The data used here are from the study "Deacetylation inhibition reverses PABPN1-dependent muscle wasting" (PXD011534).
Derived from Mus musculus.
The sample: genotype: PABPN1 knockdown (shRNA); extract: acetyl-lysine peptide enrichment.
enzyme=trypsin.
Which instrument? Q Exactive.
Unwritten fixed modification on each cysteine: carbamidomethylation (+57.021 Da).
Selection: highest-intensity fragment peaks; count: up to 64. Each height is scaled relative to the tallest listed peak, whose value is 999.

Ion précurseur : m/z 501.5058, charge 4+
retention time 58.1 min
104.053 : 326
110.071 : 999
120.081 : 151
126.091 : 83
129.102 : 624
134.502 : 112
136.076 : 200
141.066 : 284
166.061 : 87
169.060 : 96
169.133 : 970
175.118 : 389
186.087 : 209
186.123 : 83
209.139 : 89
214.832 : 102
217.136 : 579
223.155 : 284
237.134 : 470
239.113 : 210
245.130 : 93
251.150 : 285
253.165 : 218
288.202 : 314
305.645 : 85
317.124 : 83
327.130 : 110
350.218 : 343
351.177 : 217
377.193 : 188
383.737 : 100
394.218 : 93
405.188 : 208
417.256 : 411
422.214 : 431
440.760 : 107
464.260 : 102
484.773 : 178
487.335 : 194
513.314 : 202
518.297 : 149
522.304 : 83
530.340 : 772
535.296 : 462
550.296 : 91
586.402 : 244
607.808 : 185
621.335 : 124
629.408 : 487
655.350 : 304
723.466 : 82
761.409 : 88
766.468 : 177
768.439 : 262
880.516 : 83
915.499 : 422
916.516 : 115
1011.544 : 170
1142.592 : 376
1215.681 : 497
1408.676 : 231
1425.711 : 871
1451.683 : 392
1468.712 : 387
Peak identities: 110.071 Imm-H; 530.340 y4+; 629.408 y5+; 535.296 b5+; 422.214 b4+; 417.256 y3+; 1451.683 y12-NH3+; 175.118 y1+; 1468.712 y12+; 1142.592 y9+; 350.218 int(VHI); 104.053 Imm-M; 351.177 int(NVH); 186.087 b2+; 405.188 b4-NH3+; 513.314 y4-NH3+; 766.468 y6+; 1011.544 y8+; 327.130 int(PND); 440.760 y7++; 464.260 int(NVHI); 383.737 y6++; 169.060 b2-NH3+; 394.218 a4+; 880.516 y7+
First choice: ANVHIPNDMMNHVLAK[+43.0058]R
Posterior probability: 90%
Error: -2.4 ppm | Explained intensity: 44% | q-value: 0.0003 | Protein's organism: Mus musculus | Measured neutral mass: 2001.994 Da | Residues the ladder does not order: A1-N2, V3-H4, P6-D8, A15-K16